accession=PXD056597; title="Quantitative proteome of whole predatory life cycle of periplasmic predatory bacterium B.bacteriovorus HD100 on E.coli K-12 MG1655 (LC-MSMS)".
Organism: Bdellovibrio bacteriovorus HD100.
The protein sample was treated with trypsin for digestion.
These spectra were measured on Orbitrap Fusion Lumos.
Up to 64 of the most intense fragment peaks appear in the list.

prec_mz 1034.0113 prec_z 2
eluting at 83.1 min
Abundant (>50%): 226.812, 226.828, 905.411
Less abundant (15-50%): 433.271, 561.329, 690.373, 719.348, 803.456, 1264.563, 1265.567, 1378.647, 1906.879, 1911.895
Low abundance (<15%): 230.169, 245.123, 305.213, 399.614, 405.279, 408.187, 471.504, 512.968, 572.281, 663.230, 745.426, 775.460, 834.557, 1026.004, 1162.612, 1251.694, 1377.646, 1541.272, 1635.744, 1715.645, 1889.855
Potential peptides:
  (tmtpro)-QQELPFDGEFFYSR | confident, 99%
Chemical formula: C90[13C]7H136N20[15N]2O28
Precursor mass error: +0.5 ppm
Bonds covered: 7 of 13
Protein match: Alpha/beta hydrolase (Bd0393, Q6MQR7)
Position in protein: 5-18
Observed mass: 2066.008 Da
Order not fixed by the main ion series: P5-D7, G8-E9, F11-R14
Peak annotations:
905.411  y_7
690.373  b_3
803.456  b_4
561.329  b_2
433.271  b_1
1264.563  y_10
719.348  y_5
1378.647  y_11 iso1
1377.646  y_11
775.460  a_4
305.213  tag ion
408.187  y_3-NH3
572.281  y_4
1162.612  b_7
405.279  a_1
245.123  y_2-NH3